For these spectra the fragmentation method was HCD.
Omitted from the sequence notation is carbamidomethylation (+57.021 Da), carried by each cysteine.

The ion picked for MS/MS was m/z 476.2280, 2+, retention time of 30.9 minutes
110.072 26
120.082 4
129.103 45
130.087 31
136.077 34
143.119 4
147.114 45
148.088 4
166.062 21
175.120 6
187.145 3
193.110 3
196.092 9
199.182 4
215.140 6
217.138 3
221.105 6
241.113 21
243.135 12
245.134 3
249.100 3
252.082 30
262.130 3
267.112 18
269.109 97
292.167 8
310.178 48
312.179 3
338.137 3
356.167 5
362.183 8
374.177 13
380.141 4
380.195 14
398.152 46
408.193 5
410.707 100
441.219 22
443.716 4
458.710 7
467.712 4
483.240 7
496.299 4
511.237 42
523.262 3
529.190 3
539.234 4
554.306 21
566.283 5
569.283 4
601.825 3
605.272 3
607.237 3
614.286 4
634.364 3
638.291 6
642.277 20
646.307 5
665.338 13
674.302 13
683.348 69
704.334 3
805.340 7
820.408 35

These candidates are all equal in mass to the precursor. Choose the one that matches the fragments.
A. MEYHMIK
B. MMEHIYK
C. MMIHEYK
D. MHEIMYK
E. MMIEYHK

MHEIMYK, candidate D.

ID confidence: 0.99
Marked peaks:
110.072 imm(H)
129.103 y1-H2O
130.087 y1-NH3
136.077 imm(Y)
147.114 y1
215.140 internal EI-CO
217.138 internal IM-CO
241.113 a2
243.135 internal EI
245.134 internal IM
249.100 internal HE-H2O
267.112 internal HE
269.109 b2
292.167 y2-H2O
310.178 y2
356.167 internal EIM-H2O
362.183 internal HEI-H2O
374.177 internal EIM
380.141 b3-H2O
380.195 internal HEI
398.152 b3
410.707 y6++
441.219 y3
467.712 precursor-NH3++
483.240 a4
511.237 b4
554.306 y4
614.286 a5
642.277 b5
665.338 y5-H2O
683.348 y5
805.340 b6
820.408 y6